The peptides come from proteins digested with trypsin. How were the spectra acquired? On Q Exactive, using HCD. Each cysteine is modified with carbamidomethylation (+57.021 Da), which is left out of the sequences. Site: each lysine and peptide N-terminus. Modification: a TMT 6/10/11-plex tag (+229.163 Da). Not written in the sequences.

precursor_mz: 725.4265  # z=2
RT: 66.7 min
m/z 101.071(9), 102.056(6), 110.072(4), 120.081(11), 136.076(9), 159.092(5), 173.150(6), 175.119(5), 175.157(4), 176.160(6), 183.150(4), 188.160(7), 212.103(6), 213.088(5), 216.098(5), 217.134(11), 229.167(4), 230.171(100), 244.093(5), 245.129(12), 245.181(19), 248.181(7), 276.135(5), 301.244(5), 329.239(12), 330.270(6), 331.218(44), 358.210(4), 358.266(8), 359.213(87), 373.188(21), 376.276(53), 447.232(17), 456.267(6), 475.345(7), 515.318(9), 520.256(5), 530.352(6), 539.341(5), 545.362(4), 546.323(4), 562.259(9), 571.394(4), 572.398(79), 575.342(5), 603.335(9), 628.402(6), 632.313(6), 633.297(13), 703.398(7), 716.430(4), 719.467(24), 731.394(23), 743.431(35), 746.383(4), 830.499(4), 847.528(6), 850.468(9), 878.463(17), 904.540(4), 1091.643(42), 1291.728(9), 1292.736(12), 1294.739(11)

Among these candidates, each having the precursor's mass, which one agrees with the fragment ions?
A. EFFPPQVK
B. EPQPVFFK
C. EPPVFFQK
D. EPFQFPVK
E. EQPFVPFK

D, which is EPFQFPVK. Matched fragment ions of the b and y series: 5 for A, 5 for B, 5 for C, 12 for D and 6 for E.

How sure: good
Assignments:
ion	m/z
Q immonium	101.071
E immonium	102.056
F immonium	120.081
PF-CO internal	217.134
cleaved tag	230.171
PF internal	245.129
FQ internal	276.135
a1+	331.218
y1-H2O+	358.266
b1+	359.213
PFQ internal	373.188
y1+	376.276
b2+	456.267
y2+	475.345
PFQF internal	520.256
y7++	546.323
y3+	572.398
a3+	575.342
b3+	603.335
a4+	703.398
precursor-H2O++	716.430
y4+	719.467
b4+	731.394
y5-NH3+	830.499
y5+	847.528
a5+	850.468
b5+	878.463
y7+	1091.643